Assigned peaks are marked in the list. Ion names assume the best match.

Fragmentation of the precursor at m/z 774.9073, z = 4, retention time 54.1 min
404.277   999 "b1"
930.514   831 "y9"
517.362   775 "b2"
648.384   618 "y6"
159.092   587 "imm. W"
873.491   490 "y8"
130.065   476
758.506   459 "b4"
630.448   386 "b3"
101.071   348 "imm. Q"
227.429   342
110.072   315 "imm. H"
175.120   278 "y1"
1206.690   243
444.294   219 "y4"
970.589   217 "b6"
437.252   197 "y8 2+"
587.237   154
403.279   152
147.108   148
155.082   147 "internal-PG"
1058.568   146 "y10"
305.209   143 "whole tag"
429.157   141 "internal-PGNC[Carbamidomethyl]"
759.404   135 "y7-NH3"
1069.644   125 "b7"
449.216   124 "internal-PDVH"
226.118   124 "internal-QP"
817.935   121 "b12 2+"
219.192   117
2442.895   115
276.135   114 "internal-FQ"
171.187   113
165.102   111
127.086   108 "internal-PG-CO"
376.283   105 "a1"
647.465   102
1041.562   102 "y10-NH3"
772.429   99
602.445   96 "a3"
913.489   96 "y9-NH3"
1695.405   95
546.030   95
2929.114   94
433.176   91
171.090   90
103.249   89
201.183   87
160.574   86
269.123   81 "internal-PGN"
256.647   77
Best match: [iTRAQ8plex]-VILQPDVHPGNC[Carbamidomethyl]WAFQGPQGFAVVR
Est. probability: 0.99
Other contenders: none found
Monoisotopic mass: 3095.6070 Da; Precursor error: -2.2 ppm; Bonds covered: 13 of 24; Measured neutral mass: 3095.600 Da; Residues whose order the peaks leave open: P5-D6, H8-C12, W13-F15, P18-Q19, G20-F21, A22-V24

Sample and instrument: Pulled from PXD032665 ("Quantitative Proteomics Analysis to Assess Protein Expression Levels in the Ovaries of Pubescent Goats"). The analysed material came from Capra hircus. Sample details: strain: Anhui white goat; material: ovary; itraq mix: prepubertal and pubertal ovaries. Enzyme used for proteolysis: trypsin. Instrument | Q Exactive HF.